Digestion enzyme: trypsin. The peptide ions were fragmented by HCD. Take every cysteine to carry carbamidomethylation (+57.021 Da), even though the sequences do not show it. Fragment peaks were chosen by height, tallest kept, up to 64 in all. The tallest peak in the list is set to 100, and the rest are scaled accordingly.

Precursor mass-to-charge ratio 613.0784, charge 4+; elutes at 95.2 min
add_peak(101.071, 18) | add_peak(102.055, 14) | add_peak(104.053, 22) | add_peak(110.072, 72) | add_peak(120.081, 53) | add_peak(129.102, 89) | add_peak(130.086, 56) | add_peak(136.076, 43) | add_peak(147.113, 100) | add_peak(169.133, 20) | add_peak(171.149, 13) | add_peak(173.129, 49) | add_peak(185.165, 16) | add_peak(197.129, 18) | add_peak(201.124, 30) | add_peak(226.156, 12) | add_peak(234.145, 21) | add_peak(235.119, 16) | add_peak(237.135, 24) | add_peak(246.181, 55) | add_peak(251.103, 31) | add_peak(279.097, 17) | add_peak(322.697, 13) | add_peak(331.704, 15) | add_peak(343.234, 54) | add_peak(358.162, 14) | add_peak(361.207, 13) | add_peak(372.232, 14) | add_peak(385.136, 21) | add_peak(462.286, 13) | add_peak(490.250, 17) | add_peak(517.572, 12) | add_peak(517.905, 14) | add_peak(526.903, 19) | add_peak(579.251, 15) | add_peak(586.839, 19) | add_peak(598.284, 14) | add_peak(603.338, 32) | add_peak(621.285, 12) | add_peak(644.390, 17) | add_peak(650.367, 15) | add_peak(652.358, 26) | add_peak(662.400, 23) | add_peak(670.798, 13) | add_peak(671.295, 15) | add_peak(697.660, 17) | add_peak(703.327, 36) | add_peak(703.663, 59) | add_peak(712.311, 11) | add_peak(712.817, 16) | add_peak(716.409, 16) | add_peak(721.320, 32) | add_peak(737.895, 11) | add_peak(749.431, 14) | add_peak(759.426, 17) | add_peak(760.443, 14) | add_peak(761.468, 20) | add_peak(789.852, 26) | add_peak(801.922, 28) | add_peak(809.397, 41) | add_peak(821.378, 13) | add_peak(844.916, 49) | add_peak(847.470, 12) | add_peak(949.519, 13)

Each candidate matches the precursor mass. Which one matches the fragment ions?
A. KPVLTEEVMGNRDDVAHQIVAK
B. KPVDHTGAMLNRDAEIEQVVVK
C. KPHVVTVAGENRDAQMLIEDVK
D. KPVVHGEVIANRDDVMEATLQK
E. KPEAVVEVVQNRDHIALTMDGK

C
Series b and y, matched ions: 2 for A, 4 for B, 16 for C, 2 for D and 2 for E.

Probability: 99%
Annotation:
m/z 101.071: imm. Q
m/z 102.055: imm. E
m/z 104.053: imm. M
m/z 110.072: imm. H
m/z 129.102: y(1)-H2O
m/z 130.086: y(1)-NH3
m/z 147.113: y(1)
m/z 226.156: b(2)
m/z 246.181: y(2)
m/z 322.697: b(6)-H2O 2+
m/z 331.704: b(6) 2+
m/z 358.162: int IED
m/z 361.207: y(3)
m/z 372.232: b(7)-H2O 2+
m/z 462.286: b(4)
m/z 490.250: y(4)
m/z 603.338: y(5)
m/z 644.390: b(6)-H2O
m/z 662.400: b(6)
m/z 716.409: y(6)
m/z 737.895: b(14) 2+
m/z 761.468: b(7)
m/z 801.922: b(15) 2+
m/z 809.397: y(14) 2+
m/z 844.916: y(15) 2+
m/z 847.470: y(7)